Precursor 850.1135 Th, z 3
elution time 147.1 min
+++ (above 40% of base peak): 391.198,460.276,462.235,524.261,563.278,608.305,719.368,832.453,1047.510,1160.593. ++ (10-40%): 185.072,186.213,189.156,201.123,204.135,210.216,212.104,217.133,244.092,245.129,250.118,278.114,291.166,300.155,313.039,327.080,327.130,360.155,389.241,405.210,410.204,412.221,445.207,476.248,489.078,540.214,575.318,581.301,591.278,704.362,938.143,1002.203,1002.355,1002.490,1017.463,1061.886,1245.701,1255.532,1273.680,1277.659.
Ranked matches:
* IVEHEPNIDLLQDTVIGVSANSGK (99%)
Mods: none
Formula: C110H182N30O39
Monoisotopic mass: 2547.3180 Da
Explained intensity: 45%
Bond coverage: 12 of 23
Protein's organism: Chlorobaculum tepidum
Residues whose order the peaks leave open: I1-E5, P6-N7, I8-D9, Q12-V15, G17-V18, G23-K24
Ion assignments: 201.123: int. TV | 204.135: y2 | 212.104: int. PN | 244.092: int. QD | 291.166: y3 | 405.210: y4 | 410.204: b7++ | 476.248: y5 | 524.261: b9++ | 563.278: y6 | 608.305: b5 | 719.368: y8 | 832.453: y9 | 1047.510: b9 | 1160.593: b10 | 1273.680: b11

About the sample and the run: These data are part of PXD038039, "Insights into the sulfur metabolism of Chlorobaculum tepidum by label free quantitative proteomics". The sample derives from Chlorobaculum tepidum TLS. Recorded for this sample: material: whole cell lysate; time: 40 hours post incubation. Peptides were generated by digestion with trypsin. The experiment used HCD for fragmentation.